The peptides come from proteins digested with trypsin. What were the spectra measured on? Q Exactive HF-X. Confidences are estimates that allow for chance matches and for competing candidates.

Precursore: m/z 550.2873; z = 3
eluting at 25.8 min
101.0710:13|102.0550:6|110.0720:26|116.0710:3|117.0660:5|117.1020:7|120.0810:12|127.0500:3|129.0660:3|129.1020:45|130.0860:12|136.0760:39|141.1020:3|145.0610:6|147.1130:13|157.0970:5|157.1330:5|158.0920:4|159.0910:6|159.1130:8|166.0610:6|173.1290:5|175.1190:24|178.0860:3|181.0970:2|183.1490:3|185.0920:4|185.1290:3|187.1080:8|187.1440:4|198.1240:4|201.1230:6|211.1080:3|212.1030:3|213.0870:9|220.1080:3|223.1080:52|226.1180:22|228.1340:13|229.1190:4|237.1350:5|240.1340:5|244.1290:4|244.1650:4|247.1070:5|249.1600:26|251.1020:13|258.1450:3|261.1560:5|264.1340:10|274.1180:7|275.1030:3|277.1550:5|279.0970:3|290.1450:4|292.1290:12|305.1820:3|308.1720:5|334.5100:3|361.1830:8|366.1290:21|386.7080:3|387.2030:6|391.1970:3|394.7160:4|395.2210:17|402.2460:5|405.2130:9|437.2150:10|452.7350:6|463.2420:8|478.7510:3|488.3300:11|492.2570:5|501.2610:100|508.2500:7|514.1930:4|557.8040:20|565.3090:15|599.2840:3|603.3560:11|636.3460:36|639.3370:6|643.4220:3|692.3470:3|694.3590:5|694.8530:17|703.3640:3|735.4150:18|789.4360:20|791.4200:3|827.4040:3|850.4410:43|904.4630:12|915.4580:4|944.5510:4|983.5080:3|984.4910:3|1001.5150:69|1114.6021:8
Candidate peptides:
- GSVQYLPDWDK[Carbamidomethyl]KR - 40%
- GSVQYLPDWDKK[Carbamidomethyl]R - 35%
Too few site-determining ions to place the modification firmly.
Precursor neutral mass: 1647.840 Da
Peak annotations for the first candidate: 175.1190 (y1), 488.3300 (y3), 603.3560 (y4), 789.4360 (y5), 395.2210 (y5^2+), 904.4630 (y6), 452.7350 (y6^2+), 1001.5150 (y7), 501.2610 (y7^2+), 1114.6021 (y8), 557.8040 (y8^2+), 639.3370 (y9^2+), 703.3640 (y10^2+), 145.0610 (b2), 244.1290 (b3), 158.0920 (y1-NH3), 386.7080 (y5-NH3^2+), 983.5080 (y7-H2O), 984.4910 (y7-NH3), 492.2570 (y7-H2O^2+), 694.3590 (y10-H2O^2+), 694.8530 (y10-NH3^2+), 127.0500 (b2-H2O), 226.1180 (b3-H2O), 117.0660 (a2), 159.1130 (int SV-CO), 185.0920 (int PD-CO), 187.1080 (int SV), 213.0870 (int PD), 228.1340 (int VQ), 249.1600 (int YL-CO), 264.1340 (int QY-CO), 277.1550 (int YL), 292.1290 (int QY), 391.1970 (int VQY), 405.2130 (int QYL), 514.1930 (int PDWD), 827.4040 (int PDWDK[Carbamidomethyl]K), 101.0710 (immonium Q), 136.0760 (immonium Y), 159.0910 (immonium W)